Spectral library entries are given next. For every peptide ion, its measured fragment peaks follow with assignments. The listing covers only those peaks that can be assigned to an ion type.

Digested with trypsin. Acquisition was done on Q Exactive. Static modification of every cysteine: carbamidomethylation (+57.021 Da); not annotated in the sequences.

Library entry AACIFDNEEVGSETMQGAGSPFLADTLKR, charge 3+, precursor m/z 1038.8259
peak 101.07 3 (immonium Q)
peak 102.06 3 (immonium E)
peak 104.05 6 (immonium M)
peak 115.09 11 (a2)
peak 120.08 18 (immonium F)
peak 133.04 100 (immonium C(cam))
peak 143.08 11 (b2)
peak 145.06 3 (internal-GS)
peak 175.12 27 (y1)
peak 217.13 9 (internal-PF-CO)
peak 230.08 3 (internal-DN)
peak 232.08 11 (internal-AC)
peak 244.09 3 (internal-NE)
peak 245.13 8 (internal-PF)
peak 246.13 38 (internal-CI-CO)
peak 274.12 9 (internal-CI)
peak 303.11 92 (b3)
peak 303.21 3 (y2)
peak 373.14 9 (internal-NEE)
peak 377.15 3 (internal-FDN)
peak 416.20 9 (b4)
peak 416.30 4 (y3)
peak 517.35 46 (y4)
peak 632.37 12 (y5)
peak 703.41 23 (y6)
peak 816.50 21 (y7)
peak 963.56 3 (y8)
peak 1060.62 97 (y9)
peak 1147.64 7 (y10)
peak 1204.67 51 (y11)
peak 1275.69 15 (y12)
peak 1332.72 65 (y13)
peak 1460.77 14 (y14)
peak 1591.85 3 (y15)
peak 1692.87 3 (y16)
Posterior probability: 99%

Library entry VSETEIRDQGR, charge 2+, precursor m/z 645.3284
peak 102.06 22 (immonium E)
peak 112.09 16 (immonium R-NH3)
peak 129.11 4 (immonium R)
peak 157.11 6 (y1-H2O)
peak 158.09 33 (y1-NH3)
peak 159.11 20 (a2)
peak 169.10 5 (b2-H2O)
peak 175.12 94 (y1)
peak 187.11 15 (b2)
peak 189.09 13 (internal-SE-CO)
peak 203.10 4 (internal-ET-CO)
peak 215.11 4 (y2-NH3)
peak 217.08 12 (internal-SE)
peak 231.10 8 (internal-ET)
peak 232.14 6 (y2)
peak 272.13 5 (internal-RD)
peak 298.14 7 (b3-H2O)
peak 318.13 4 (internal-SET)
peak 342.19 7 (y3-H2O)
peak 343.17 7 (y3-NH3)
peak 360.20 100 (y3)
peak 475.23 18 (y4)
peak 552.27 4 (y9^2)
peak 614.30 16 (y5-NH3)
peak 727.39 20 (y6-NH3)
peak 744.41 57 (y6)
peak 856.43 7 (y7-NH3)
peak 930.46 61 (b8)
peak 957.48 28 (y8-NH3)
peak 974.50 49 (y8)
peak 1115.53 6 (b10)
peak 1173.54 34 (y10-NH3)
Posterior probability: 99%

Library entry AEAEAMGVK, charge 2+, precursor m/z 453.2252
peak 102.06 68 (immonium E)
peak 104.05 5 (immonium M)
peak 129.10 43 (y1-H2O)
peak 130.09 19 (y1-NH3)
peak 147.11 35 (y1)
peak 173.09 100 (a2)
peak 183.08 7 (b2-H2O)
peak 189.07 5 (internal-MG)
peak 201.09 67 (b2)
peak 203.09 4 (internal-AM)
peak 244.13 3 (a3)
peak 246.18 10 (y2)
peak 260.11 10 (internal-AMG)
peak 272.12 22 (b3)
peak 303.20 20 (y3)
peak 383.16 5 (b4-H2O)
peak 434.24 22 (y4)
peak 505.28 27 (y5)
peak 616.31 6 (y6-H2O)
peak 634.32 10 (y6)
peak 705.36 29 (y7)
Posterior probability: 99%